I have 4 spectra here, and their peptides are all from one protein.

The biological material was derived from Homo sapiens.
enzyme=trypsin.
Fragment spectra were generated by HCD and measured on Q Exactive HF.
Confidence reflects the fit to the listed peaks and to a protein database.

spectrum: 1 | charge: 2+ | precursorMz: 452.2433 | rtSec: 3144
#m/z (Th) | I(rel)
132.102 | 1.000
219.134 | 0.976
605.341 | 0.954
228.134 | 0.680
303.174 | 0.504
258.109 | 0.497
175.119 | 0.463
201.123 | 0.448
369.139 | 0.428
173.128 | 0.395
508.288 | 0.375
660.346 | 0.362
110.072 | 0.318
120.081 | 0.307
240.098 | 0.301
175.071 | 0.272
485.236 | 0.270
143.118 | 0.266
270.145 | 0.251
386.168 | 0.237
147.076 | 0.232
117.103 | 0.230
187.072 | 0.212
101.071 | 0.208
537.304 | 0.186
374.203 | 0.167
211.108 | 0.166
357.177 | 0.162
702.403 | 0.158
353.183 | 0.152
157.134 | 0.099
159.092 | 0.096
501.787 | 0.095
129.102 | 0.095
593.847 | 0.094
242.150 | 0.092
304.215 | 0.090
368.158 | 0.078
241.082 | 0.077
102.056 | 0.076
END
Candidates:
1. VQEQLSSL: 99%
Assignments: 101.071 = Q immonium | 102.056 = E immonium | 132.102 = y1 | 201.123 = y2-18 | 211.108 = b2-17 | 219.134 = y2 | 228.134 = b2 | 357.177 = b3 | 368.158 = int QEQ-18 | 386.168 = int QEQ | 485.236 = b4

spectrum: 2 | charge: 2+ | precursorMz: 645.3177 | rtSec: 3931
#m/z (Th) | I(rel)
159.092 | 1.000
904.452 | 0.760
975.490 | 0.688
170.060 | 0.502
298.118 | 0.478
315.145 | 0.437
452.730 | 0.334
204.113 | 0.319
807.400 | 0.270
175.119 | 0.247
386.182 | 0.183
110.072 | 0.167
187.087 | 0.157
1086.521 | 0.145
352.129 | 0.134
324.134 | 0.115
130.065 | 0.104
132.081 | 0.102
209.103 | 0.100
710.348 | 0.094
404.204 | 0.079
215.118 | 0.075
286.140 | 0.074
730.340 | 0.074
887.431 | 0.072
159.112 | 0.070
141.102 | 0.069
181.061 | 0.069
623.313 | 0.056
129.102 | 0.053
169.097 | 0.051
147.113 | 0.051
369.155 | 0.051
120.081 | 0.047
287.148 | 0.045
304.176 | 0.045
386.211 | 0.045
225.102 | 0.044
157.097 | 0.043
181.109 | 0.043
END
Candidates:
1. WQAPPSYLGDR: 99%
Assignments: 141.102 = int AP-28 | 159.092 = W immonium | 169.097 = int AP | 175.119 = y1 | 286.140 = int LGD | 287.148 = a2 | 298.118 = b2-17 | 315.145 = b2 | 369.155 = b3-17 | 386.182 = b3 | 404.204 = y7(2+) | 452.730 = y8(2+) | 623.313 = y5 | 710.348 = y6 | 807.400 = y7 | 887.431 = y8-17 | 904.452 = y8 | 975.490 = y9 | 1086.521 = y10-17

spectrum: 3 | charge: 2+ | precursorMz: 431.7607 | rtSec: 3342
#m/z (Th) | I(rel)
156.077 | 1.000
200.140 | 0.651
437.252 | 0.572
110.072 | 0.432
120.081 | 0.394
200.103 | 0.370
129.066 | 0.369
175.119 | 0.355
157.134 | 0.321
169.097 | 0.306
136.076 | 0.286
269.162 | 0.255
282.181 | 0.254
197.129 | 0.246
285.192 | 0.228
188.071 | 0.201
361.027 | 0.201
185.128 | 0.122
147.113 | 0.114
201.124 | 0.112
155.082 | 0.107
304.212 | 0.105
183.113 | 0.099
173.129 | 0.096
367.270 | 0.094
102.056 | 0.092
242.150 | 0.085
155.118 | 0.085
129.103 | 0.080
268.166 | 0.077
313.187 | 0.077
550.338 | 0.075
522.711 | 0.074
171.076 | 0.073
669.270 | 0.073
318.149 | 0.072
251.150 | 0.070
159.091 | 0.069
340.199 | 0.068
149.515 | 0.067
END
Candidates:
1. AGALLPAIH: 99%
Assignments: 110.072 = H immonium | 129.066 = b2 | 156.077 = y1 | 200.103 = b3 | 242.150 = int GAL | 251.150 = y2-18 | 269.162 = y2 | 282.181 = int LPA | 285.192 = a4 | 313.187 = b4 | 340.199 = y3 | 437.252 = y4 | 550.338 = y5

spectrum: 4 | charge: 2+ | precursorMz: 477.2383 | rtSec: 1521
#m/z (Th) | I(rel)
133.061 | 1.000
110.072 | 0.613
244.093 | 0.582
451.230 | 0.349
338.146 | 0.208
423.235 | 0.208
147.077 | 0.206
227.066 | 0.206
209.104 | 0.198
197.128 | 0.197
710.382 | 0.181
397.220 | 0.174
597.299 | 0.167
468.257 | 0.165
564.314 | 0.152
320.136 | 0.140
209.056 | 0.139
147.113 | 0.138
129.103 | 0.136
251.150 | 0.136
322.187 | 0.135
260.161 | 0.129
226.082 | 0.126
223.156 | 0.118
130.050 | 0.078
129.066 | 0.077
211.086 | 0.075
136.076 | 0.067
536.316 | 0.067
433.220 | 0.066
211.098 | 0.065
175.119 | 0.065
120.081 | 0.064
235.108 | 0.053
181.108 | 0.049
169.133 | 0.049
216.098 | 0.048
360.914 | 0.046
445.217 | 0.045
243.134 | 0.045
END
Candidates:
1. DQLEAHIQ: 99%
Assignments: 110.072 = H immonium | 129.066 = y1-18 | 130.050 = y1-17 | 147.077 = y1 | 181.108 = int AH-28 | 209.104 = int AH | 216.098 = a2 | 223.156 = int HI-28 | 226.082 = b2-18 | 227.066 = b2-17 | 243.134 = y2-17 | 244.093 = b2 | 251.150 = int HI | 260.161 = y2 | 320.136 = int EAH-18 | 322.187 = int AHI | 338.146 = int EAH | 397.220 = y3 | 451.230 = y4-17 | 468.257 = y4 | 597.299 = y5 | 710.382 = y6

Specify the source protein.
Laminin subunit alpha-5 (LAMA5, O15230).